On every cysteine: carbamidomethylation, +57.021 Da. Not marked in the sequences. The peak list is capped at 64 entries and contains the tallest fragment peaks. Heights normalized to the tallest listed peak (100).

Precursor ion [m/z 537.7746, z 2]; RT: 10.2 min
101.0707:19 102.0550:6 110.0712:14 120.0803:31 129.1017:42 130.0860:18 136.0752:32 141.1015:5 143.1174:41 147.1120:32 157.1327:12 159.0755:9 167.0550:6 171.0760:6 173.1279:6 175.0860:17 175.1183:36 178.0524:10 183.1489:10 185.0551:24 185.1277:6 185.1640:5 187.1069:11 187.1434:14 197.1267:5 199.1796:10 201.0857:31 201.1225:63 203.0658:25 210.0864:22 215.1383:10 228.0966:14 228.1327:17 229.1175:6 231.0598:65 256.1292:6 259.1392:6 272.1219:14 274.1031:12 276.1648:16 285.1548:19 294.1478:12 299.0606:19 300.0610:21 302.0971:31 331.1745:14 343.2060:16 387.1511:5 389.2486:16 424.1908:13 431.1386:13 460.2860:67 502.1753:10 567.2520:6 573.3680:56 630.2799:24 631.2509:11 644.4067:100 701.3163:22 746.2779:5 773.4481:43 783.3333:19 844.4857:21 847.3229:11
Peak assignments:
y1: 175.12
y2: 276.16
y3: 389.25
y4: 460.29
y5: 573.37
y6: 644.41
y7: 773.45
y8: 844.49
b2: 231.06
b3: 302.10
b4: 431.14
b5: 502.18
y2-NH3: 259.14
a2: 203.07
a3: 274.10
int(AEA): 272.12
int(DAEA): 387.15
immonium E: 102.06
Candidates, best first:
- DDAEAIAITR (0.99)
Formula: C44H75N13O18; Monoisotopic mass: 1073.5353 Da; Intensity explained: 41%; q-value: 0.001; Neutral mass: 1073.535 Da

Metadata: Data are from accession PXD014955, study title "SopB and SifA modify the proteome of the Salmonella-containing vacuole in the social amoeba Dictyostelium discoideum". Organisms in this study: Dictyostelium discoideum and Salmonella enterica subsp. enterica serovar Typhimurium str. 14028S. Sample conditions: fraction: gel slice 6. The enzyme used for digestion was trypsin. The fragmentation method was HCD, and the measurements were made on Q Exactive.